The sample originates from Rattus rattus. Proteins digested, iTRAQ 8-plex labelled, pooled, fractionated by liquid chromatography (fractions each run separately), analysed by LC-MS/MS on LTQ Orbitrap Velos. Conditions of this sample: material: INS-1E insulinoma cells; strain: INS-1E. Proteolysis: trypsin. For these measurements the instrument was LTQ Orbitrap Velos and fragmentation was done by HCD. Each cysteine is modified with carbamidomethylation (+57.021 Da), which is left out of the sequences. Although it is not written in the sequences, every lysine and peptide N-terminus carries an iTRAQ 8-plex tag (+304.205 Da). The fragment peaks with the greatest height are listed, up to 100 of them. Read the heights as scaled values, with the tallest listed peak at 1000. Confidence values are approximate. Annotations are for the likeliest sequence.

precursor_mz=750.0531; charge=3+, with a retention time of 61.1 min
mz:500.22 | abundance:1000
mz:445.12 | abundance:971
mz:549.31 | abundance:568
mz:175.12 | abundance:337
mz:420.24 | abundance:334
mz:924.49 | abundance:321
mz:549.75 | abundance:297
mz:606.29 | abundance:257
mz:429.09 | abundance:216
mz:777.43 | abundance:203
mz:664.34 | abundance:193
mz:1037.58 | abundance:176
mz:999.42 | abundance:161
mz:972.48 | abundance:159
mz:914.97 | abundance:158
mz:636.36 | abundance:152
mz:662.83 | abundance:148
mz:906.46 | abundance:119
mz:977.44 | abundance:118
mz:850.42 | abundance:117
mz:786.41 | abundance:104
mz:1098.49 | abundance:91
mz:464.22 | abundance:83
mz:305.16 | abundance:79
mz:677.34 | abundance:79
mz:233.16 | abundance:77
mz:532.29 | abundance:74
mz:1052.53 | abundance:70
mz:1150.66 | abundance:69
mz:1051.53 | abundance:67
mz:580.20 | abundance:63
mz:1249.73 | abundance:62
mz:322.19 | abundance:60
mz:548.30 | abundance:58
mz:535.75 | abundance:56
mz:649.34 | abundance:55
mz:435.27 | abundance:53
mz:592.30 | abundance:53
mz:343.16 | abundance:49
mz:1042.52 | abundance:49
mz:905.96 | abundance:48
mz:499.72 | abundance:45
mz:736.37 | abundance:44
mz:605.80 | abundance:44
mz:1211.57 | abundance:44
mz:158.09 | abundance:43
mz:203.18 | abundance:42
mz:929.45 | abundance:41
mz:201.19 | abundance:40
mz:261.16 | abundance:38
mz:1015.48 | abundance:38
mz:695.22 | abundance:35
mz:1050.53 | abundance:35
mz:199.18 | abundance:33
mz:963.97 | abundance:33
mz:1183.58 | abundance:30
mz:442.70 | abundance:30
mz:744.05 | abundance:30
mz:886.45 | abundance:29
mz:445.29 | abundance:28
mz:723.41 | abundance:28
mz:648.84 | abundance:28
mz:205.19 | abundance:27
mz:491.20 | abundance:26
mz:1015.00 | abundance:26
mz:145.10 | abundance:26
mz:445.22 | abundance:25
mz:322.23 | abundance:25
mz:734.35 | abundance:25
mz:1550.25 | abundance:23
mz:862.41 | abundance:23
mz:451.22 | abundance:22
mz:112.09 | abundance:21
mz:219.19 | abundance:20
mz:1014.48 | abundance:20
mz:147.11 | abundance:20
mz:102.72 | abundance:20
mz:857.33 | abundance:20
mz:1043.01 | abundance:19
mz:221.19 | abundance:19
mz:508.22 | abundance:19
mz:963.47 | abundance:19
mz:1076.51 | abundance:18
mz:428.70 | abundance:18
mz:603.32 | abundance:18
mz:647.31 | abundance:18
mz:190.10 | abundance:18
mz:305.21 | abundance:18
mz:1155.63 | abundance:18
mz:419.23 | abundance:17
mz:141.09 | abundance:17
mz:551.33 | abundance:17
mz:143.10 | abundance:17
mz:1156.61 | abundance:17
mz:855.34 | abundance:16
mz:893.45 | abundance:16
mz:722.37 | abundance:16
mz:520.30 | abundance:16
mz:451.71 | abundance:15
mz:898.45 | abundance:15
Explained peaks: y1 +R = 175.12, y2 +F = 322.19, y3 +I = 435.27, y4 +N = 549.31, y5 +D = 664.34, y6 +I = 777.43, y7 +F = 924.49, y8 +L = 1037.58, y9 +L = 1150.66, y10 +V = 1249.73, y13++ +GQD[+21.9819] = 786.41, y15++ +QE = 914.97, b1 +D = 420.24, b2 +Q = 548.30, b3 +E = 677.34, b4 +G = 734.35, b5 +Q = 862.41, b6 +D[+21.9819] = 999.42, b7 +V = 1098.49, b8 +L = 1211.57, y1-NH3 = 158.09, y2-NH3 = 305.16, y4-NH3 = 532.29, y5-NH3 = 647.31, y15-H2O++ = 905.96, a2 = 520.30, a8 = 1183.58, parent-H2O+++ = 744.05, int(LF-CO) = 233.16, int(LF) = 261.16, int(IDN) = 343.16, imm. R-NH3 = 112.09, tag ion = 305.21
Leading candidate: DQEGQDVLLFIDNIFR and a sodium ion in place of a proton (+21.982 Da), position not fixed by the fragments, probability 0.90
Precursor neutral mass: 2247.137 Da